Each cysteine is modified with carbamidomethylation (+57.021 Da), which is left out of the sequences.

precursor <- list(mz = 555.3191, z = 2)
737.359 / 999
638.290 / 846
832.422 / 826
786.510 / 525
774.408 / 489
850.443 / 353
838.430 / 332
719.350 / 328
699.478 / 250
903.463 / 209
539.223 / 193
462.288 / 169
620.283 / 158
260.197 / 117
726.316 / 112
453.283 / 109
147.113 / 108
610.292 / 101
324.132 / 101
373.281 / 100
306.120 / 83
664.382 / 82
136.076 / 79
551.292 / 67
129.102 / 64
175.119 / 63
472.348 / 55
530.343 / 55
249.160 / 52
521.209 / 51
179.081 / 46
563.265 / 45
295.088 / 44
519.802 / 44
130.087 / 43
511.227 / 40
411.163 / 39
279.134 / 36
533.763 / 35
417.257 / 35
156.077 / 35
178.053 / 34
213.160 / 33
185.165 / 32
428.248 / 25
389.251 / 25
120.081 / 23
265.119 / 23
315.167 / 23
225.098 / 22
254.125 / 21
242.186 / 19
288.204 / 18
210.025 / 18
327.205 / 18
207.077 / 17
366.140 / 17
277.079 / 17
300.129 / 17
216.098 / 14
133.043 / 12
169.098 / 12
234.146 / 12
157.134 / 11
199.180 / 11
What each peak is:
147.113  y1
260.197  y2
373.281  y3
472.348  y4
699.478  y7
786.510  y8
462.288  y9++
519.802  y10++
324.132  b3
411.163  b4
539.223  b6
638.290  b7
737.359  b8
850.443  b9
129.102  y1-H2O
130.087  y1-NH3
242.186  y2-H2O
453.283  y9-H2O++
306.120  b3-H2O
521.209  b6-H2O
620.283  b7-H2O
719.350  b8-H2O
511.227  a6
610.292  a7
185.165  int(VL-CO)
213.160  int(VL)
216.098  int(SGA)
225.098  int(HS)
315.167  int(SGAV)
327.205  int(GAVV)
Match: AN(deam)HSGAVVLLK [99%]
PTMs: deamidation on N2
Molecular formula: C49H84N14O15
Monoisotopic mass: 1108.6241 Da
Matched intensity: 63%
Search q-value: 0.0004
Protein match: Integrin alpha-6 (ITGA6, P23229)
Taxon: Homo sapiens
Neutral mass: 1108.624 Da
Order taken from the database: G5-A6

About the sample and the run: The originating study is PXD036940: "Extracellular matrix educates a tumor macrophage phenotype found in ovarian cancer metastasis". Taxonomy: Homo sapiens. Protein cleavage by trypsin. Spectra from Q Exactive.